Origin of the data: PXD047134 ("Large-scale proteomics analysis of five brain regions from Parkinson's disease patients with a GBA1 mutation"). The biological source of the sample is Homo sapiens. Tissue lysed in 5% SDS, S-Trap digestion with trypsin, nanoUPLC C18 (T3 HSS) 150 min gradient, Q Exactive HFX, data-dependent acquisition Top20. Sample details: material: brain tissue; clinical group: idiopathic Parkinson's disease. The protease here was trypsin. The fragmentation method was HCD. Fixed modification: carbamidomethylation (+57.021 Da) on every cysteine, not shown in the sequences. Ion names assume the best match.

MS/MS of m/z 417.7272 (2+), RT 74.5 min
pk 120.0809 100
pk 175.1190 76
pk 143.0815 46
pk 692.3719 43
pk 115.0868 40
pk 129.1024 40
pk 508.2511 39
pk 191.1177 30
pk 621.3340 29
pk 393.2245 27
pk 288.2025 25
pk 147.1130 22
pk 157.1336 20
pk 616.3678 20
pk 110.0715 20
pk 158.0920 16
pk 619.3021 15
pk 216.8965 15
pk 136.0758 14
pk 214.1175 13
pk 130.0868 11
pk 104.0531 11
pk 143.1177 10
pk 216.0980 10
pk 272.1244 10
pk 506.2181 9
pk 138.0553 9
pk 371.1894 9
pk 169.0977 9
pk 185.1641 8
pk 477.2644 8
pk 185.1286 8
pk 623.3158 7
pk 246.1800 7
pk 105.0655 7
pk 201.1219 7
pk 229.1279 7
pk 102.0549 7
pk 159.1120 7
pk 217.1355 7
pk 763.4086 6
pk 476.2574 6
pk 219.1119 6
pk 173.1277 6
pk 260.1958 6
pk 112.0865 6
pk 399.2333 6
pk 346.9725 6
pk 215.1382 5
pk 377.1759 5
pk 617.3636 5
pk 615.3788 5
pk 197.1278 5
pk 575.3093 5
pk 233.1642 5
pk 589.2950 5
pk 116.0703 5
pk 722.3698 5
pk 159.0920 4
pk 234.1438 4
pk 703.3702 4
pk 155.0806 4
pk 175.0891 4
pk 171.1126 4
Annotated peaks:
120.0809: imm(F)
175.1190: y1
143.0815: b2
692.3719: y6
115.0868: a2
508.2511: y4
191.1177: int FA-CO
621.3340: y5
393.2245: y3
157.1336: int AL-CO
158.0920: y1-NH3
214.1175: b3
371.1894: int AALD
185.1286: int AL
229.1279: y2-NH3
763.4086: y7
219.1119: int FA
112.0865: imm(R-NH3)
589.2950: b6
Candidates: {"AAALDFAR": "99%"}
Mods: none
Chemical formula: C37H59N11O11
Monoisotopic mass: 833.4396 Da
Error: +0.4 ppm
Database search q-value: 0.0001
Protein's organism: Homo sapiens